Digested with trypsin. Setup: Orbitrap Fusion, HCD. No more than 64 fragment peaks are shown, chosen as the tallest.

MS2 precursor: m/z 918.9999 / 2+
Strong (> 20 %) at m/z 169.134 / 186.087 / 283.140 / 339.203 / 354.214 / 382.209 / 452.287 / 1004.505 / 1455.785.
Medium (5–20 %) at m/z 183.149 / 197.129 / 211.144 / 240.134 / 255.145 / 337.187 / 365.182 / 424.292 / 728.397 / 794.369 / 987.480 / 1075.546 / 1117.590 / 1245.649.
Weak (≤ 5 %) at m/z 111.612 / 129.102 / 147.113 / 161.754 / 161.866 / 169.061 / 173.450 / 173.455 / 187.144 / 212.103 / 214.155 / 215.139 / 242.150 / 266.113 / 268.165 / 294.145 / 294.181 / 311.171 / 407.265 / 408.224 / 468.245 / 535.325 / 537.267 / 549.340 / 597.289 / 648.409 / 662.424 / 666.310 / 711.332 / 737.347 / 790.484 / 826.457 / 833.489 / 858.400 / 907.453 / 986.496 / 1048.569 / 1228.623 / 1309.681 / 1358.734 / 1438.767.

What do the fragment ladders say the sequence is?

Precursor m/z 918.9999 at 2+ works out to 1835.985 Da neutral mass.

Stepping through the y ions from the C-terminus, beginning from water plus a proton (19.018):
y1 147.113: +128.095 = K
y2 294.181: +147.068 = F
y3 408.224: +114.043 = N
y4 537.267: +129.043 = E
y5 666.310: +129.043 = E
y6 737.347: +71.037 = A
y7 794.369: +57.022 = G
y8 907.453: +113.084 = L/I
y9 1004.505: +97.052 = P
y10 1117.590: +113.085 = L/I
y11 1245.649: +128.059 = Q
y12 1358.734: +113.085 = L/I
y13 1455.785: +97.051 = P
Beyond the last y ion, up to the whole peptide (MH+): 381.21 = an unassigned stretch

The b ladder begins at 1.007 (a proton) and is read from the N-terminus:
b2 186.087: +185.080 = tentatively A + N, or G + Q, order unknown
b3 283.140: +97.053 = P
b4 382.209: +99.069 = V
b ion 833.489: +451.280 = an unassigned stretch

Result: [185.080]PVPLQLPLGAEENFK, incomplete where a mass is shown. Leu and Ile weigh the same, so both are written L.

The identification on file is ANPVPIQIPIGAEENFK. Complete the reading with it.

Gap 185.080 -> AN (185.080)
The peptide's calculated mass is 1835.978 Da.

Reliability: 99%
Ions assigned: 129.102 y1-H2O; 147.113 y1; 169.061 b2-NH3; 169.134 internal PV-CO; 183.149 internal PI-CO; 186.087 b2; 197.129 internal PV; 211.144 internal PI; 212.103 internal NP; 214.155 internal IQ-CO; 242.150 internal IQ; 255.145 a3; 266.113 b3-NH3; 268.165 internal PIG; 283.140 b3; 294.181 y2; 311.171 internal NPV; 339.203 internal PIQ; 354.214 a4; 365.182 b4-NH3; 382.209 b4; 407.265 internal PVPI; 408.224 y3; 452.287 internal PIQI; 468.245 internal PIGAE; 535.325 internal PVPIQ; 537.267 y4; 549.340 internal PIQIP; 597.289 internal PIGAEE; 648.409 internal PVPIQI; 662.424 internal PIQIPI; 666.310 y5; 728.397 y13(2+); 737.347 y6; 794.369 y7; 826.457 y15(2+); 833.489 b8; 907.453 y8; 986.496 y9-H2O; 987.480 y9-NH3; 1004.505 y9; 1117.590 y10; 1228.623 y11-NH3; 1245.649 y11; 1358.734 y12; 1438.767 y13-NH3; 1455.785 y13